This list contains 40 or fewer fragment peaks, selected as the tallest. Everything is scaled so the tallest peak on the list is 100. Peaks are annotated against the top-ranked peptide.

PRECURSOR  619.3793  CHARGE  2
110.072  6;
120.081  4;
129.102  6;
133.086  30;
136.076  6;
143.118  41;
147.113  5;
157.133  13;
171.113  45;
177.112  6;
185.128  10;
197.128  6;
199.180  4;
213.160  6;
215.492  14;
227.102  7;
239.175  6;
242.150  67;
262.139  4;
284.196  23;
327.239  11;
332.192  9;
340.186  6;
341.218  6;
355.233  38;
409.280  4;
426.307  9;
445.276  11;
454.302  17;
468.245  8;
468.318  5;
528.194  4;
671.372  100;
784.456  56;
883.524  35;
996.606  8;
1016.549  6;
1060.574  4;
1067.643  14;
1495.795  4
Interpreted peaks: y1-H2O = 129.10 | a2 = 143.12 | y1 = 147.11 | int. AL-CO = 157.13 | b2 = 171.11 | int. AL = 185.13 | int. LV = 213.16 | int. PE = 227.10 | b3 = 242.15 | int. VAL = 284.20 | a4 = 327.24 | y3 = 332.19 | int. IPE = 340.19 | b4 = 355.23 | a5 = 426.31 | y4 = 445.28 | b5 = 454.30 | int. PELQ = 468.25 | y6 = 671.37 | y7 = 784.46 | y8 = 883.52 | y9 = 996.61 | y10 = 1067.64
Rank 1: AVALVIPELQGK
Match confidence: confident
Mods: none
Formula: C57H100N14O16
Theoretical neutral mass: 1236.7442 Da
Error: -0.1 ppm
Cleavages seen: 8 of 11
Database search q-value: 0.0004

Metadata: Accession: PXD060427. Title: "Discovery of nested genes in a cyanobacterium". Organism(s): Synechocystis sp. PCC 6803. Sample conditions: strain: PCC 6803 wild type; material: cells; genotype: wild type carrying rhamnose-inducible FLAG-tagged protein plasmid; medium: CD medium, high-density cultivation; time: 24 h after rhamnose induction; extract: anti-FLAG co-immunoprecipitation eluate. Cleavage enzyme: trypsin. MS/MS acquired on Q Exactive HF. Fragments with a clear isotope pattern were recalculated as singly charged ions.